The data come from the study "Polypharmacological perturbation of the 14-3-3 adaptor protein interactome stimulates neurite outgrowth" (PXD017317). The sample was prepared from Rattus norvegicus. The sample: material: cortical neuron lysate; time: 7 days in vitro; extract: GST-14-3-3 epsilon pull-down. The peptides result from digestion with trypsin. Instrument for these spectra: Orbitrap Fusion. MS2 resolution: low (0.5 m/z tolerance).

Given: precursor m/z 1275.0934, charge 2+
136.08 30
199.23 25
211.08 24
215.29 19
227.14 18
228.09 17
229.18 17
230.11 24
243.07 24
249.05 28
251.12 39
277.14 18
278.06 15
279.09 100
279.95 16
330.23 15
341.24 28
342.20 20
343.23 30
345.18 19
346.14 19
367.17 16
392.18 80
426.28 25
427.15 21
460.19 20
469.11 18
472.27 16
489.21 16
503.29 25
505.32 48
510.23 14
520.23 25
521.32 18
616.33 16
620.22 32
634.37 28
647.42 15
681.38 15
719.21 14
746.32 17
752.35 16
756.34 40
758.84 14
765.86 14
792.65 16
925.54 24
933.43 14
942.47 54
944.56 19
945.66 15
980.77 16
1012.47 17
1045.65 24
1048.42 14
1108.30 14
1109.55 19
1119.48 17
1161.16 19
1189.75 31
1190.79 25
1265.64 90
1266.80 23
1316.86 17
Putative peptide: DYIIEVMDSSMPLIGEHVEEDK
How sure: good, 90%
Chemical formula: C110H173N25O40S2; Precursor mass error: +0.4 ppm; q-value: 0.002; Organism: Rattus norvegicus; Observed mass: 2548.172 Da
Matched peaks: 136.08 = Imm-Y | 251.12 = a2 | 279.09 = b2 | 392.18 = b3 | 505.32 = b4 | 520.23 = y4 | 616.33 = b5-18 | 634.37 = b5 | 756.34 = y6 | 942.47 = y8 | 1048.42 = b9-18 | 1265.64 = y11 | 1266.80 = y11+i